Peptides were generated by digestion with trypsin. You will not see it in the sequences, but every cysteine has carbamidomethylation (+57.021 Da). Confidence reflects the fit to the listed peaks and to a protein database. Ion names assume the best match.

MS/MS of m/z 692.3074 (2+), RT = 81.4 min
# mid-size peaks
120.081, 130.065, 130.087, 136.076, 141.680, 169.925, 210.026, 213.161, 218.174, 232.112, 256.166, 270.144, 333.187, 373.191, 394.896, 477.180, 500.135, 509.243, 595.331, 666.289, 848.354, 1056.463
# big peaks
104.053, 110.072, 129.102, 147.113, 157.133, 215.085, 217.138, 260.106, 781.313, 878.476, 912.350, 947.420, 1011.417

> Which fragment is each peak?
y3 333.19
y6 666.29
y7 781.31
y8 912.35
y9 1011.42
b3 260.11
b4 373.19
y8-CH4SO 848.35
y9-CH4SO 947.42
a3 232.11
imm M 104.05

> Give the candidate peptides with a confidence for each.
GAMIVMDM[Oxidation]ADSAR, confident

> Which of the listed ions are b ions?
b3 and b4.

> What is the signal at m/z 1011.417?
For m/z 1011.417, the assignment is y9: the last 9 residues (VMDMADSAR), charge 1+.